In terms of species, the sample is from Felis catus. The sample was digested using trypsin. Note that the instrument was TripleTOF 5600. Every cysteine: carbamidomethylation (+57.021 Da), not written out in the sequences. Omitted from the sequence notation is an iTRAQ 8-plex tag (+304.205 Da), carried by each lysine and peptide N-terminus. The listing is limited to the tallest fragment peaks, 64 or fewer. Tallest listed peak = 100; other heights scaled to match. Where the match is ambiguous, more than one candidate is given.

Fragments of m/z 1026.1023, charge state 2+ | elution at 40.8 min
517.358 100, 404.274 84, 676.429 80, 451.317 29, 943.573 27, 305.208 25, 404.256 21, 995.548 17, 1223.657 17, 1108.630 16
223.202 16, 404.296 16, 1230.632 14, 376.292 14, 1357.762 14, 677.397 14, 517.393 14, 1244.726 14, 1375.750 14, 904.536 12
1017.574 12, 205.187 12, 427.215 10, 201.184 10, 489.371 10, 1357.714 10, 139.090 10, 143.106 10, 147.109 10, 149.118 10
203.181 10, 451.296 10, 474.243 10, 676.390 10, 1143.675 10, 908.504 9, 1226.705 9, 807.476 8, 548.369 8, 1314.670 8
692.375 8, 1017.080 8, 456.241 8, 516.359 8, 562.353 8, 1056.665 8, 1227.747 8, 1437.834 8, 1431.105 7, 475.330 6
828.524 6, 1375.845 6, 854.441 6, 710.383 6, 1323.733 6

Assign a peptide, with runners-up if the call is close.
VLPTIDLSTMPQK (prob. 0.99)

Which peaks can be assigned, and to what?
a1 = 376.292; b1 = 404.274; int(PTID) = 427.215; y1 = 451.317; a2 = 489.371; b2 = 517.358; y2-17 = 562.353; y3 = 676.429; y10-18^2+ = 710.383; y4 = 807.476; y5 = 908.504; b6 = 943.573; y6 = 995.548; p-18^2+ = 1017.080; p-17^2+ = 1017.574; b7 = 1056.665; y7 = 1108.630; b8 = 1143.675; y8 = 1223.657; b9 = 1244.726; b10-18 = 1357.762

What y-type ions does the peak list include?
y1, y3, y4, y5, y6, y7 and y8.

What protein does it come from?
Titin (TTN, A0ABI8A553), residues 31877 to 31889.

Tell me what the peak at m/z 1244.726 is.
m/z 1244.726, ion b9, the first 9 residues (VLPTIDLST), charge 1+.